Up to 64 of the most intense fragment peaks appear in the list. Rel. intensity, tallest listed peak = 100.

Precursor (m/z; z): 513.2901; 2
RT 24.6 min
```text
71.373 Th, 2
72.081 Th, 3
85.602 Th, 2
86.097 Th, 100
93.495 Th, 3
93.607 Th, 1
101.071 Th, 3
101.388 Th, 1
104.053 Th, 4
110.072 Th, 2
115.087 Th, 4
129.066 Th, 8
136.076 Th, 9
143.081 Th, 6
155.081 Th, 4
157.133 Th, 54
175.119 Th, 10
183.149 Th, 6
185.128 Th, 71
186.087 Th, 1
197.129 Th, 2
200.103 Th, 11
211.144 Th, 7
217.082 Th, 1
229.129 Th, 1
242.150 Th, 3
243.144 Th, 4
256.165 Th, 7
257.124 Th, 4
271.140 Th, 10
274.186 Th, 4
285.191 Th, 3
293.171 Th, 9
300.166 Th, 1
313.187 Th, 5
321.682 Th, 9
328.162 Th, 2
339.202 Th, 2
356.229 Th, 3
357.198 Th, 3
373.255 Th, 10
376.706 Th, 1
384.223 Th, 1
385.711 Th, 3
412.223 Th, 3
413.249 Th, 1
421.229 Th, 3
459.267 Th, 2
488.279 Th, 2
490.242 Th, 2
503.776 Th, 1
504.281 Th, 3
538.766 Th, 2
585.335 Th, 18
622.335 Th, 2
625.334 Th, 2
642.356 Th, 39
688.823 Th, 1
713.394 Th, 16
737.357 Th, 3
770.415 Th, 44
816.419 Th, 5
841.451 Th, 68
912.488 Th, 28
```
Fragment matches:
- 175.119: y1
- 274.186: y2
- 373.255: y3
- 488.279: y4
- 585.335: y5
- 293.171: y5(2+)
- 642.356: y6
- 321.682: y6(2+)
- 713.394: y7
- 357.198: y7(2+)
- 770.415: y8
- 385.711: y8(2+)
- 841.451: y9
- 421.229: y9(2+)
- 912.488: y10
- 185.128: b2
- 256.165: b3
- 313.187: b4
- 384.223: b5
- 356.229: y3-NH3
- 625.334: y6-NH3
- 376.706: y8-H2O(2+)
- 412.223: y9-H2O(2+)
- 157.133: a2
- 285.191: a4
- 504.281: precursor-H2O(2+)
- 101.071: internal AG-CO
- 115.087: internal AA-CO
- 129.066: internal AG
- 143.081: internal AA
- 155.081: internal GP
- 186.087: internal GAG
- 200.103: internal AAG
- 257.124: internal AGAG
- 271.140: internal AAGA
- 72.081: immonium V
- 86.097: immonium L/I
Hits:
* IAAGAGPDVVR	very high, 99%
Mods: none; Monoisotopic mass: 1024.5665 Da; Matched intensity: 89%; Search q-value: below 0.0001; Neutral mass: 1024.566 Da

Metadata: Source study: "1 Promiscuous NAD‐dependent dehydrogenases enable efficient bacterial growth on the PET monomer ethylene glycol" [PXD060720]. This sample is of Paracoccus denitrificans SD1 origin. Sample details: material: cells. Cleavage enzyme: trypsin. Instrument: Orbitrap Exploris 480 (fragmentation by HCD).